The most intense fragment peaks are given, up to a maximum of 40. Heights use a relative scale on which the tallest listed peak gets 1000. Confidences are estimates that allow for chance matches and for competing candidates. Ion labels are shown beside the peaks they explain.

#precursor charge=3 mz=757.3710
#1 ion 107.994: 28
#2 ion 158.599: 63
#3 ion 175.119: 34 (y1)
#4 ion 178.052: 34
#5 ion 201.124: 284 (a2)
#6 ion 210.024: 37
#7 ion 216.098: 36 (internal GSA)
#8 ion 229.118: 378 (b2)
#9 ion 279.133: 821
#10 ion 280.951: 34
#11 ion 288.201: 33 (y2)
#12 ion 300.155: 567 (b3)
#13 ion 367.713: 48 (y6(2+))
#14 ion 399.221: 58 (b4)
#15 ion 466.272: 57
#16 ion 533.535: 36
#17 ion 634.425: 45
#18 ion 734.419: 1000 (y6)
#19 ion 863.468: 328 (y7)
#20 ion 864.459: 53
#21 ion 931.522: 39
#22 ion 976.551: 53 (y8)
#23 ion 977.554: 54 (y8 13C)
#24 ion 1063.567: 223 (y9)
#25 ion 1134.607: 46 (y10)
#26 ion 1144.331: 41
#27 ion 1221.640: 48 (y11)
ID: DLAVSSGSAC[+57.0215]TSASLEPSYVLR (99%)
Elemental formula: C95H156N26O36S
Theoretical neutral mass: 2269.0896 Da
Precursor error: +0.7 ppm
Bond coverage: 11 of 21
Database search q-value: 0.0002
Protein match: Cysteine desulfurase IscS (iscS, P0A6B9)
Residues: 319-340
Taxon: Escherichia coli
Order not fixed by the main ion series: D1-L2, S5-T11, P17-V20

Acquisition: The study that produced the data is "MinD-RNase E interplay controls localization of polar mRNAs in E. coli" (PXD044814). The sample was obtained from Escherichia coli. Sample details: strain: chi1488 (minicell-producing); material: minicells (cell poles); extract: anti-GFP pull-down of MS2-GFP-bound RNA, on-bead tryptic digest. Cleavage enzyme: trypsin. Which instrument? Q Exactive Plus. Where isotope peaks gave a fragment's charge, it was converted to its singly charged m/z.